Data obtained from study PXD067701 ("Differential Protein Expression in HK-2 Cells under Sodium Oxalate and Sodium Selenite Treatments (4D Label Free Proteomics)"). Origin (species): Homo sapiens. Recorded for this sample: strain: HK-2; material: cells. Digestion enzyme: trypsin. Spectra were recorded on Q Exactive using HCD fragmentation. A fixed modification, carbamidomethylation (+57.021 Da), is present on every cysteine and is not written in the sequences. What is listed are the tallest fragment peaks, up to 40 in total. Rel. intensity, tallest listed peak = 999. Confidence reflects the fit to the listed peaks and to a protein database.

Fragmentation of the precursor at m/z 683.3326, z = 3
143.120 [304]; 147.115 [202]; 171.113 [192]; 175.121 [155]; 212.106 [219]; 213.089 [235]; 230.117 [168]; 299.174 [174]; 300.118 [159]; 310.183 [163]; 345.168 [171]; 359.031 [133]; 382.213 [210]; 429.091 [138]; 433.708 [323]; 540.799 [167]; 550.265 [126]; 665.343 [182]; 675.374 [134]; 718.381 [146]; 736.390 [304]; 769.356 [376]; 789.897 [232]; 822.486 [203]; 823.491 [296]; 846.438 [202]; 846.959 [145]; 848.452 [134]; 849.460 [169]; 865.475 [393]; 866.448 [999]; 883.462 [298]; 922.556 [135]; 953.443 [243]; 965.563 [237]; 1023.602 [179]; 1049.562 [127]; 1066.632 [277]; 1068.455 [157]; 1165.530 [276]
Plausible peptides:
#1 HPQPYIFPDSPGGTSYER: 0.90
Molecular formula: C93H130N24O29 | Calculated mass: 2046.9436 Da | Precursor mass error: +15.8 ppm | Intensity explained: 29% | Backbone bonds with an ion: 7 of 17 | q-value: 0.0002 | Protein: NADH dehydrogenase [ubiquinone] 1 beta subcomplex subunit 9 (NDUFB9, Q9Y6M9) | Residues: 76-93 | Taxon: Homo sapiens | Neutral mass: 2046.976 Da | Cleavage: one end was not made by the enzyme | Residues the ladder does not order: H1-I6, G12-E17
Interpreted peaks:
- 175.121: y1
- 212.106: internal-PGG
- 345.168: b3-H2O
- 433.708: y8^2
- 718.381: b6-H2O
- 736.390: b6
- 769.356: y7
- 883.462: b7
- 953.443: y9
- 1068.455: y10
- 1165.530: y11